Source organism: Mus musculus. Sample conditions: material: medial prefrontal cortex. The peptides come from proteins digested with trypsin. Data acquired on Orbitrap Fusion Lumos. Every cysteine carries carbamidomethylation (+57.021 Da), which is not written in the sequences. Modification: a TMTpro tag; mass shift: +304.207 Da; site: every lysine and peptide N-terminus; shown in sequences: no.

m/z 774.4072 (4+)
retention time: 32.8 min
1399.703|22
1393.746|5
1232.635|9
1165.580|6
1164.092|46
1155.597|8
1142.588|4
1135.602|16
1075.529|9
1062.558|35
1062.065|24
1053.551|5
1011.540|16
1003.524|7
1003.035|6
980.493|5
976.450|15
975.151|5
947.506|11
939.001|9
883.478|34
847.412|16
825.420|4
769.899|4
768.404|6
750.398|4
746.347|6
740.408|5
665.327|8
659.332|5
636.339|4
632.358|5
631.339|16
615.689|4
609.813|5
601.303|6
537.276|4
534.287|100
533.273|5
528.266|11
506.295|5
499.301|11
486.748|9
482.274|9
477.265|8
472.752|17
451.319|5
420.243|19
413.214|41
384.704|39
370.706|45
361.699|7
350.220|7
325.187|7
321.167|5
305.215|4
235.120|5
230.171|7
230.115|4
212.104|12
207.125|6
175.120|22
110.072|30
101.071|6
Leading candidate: DGGPHGFTQQPLRPNLVETSCPNIR, 99%
Modified residues: only the fixed ones; Calculated mass: 3093.5739 Da; Precursor error: +8.3 ppm; Cleavages seen: 18 of 24; Neutral mass: 3093.600 Da
Explained peaks: b3 (534.287) | b6(2+) (413.214) | b5(2+) (384.704) | y18(2+) M+1 (1062.558) | y15(2+) (883.478) | Imm-H (110.072) | y18(2+) (1062.065) | y1 (175.120) | y12 (1399.703) | b1 (420.243) | y19(2+) (1135.602) | b4 (631.339) | y17(2+) (1011.540) | y7 (847.412) | y8 (976.450) | internal-PN (212.104) | b8-H2O(2+) (528.266) | y16(2+) (947.506) | y4 (499.301) | y21(2+) (1232.635) | b7(2+) (486.748) | y16-NH3(2+) (939.001) | y9 (1075.529) | y4-NH3 (482.274) | y20-NH3(2+) (1155.597) | b10(2+) (665.327) | b2 (477.265) | internal-PNL (325.187) | b5 (768.404) | internal-PH-CO (207.125) | Imm-Q (101.071) | b9(2+) (601.303) | y5 (659.332) | internal-PH (235.120) | y18-NH3(2+) (1053.551) | a5 (740.408) | a3 (506.295) | b8(2+) (537.276) | b15(3+) (636.339) | prec-H2O(4+) (769.899) | whole tag (305.215) | internal-TQ (230.115) | b6 (825.420)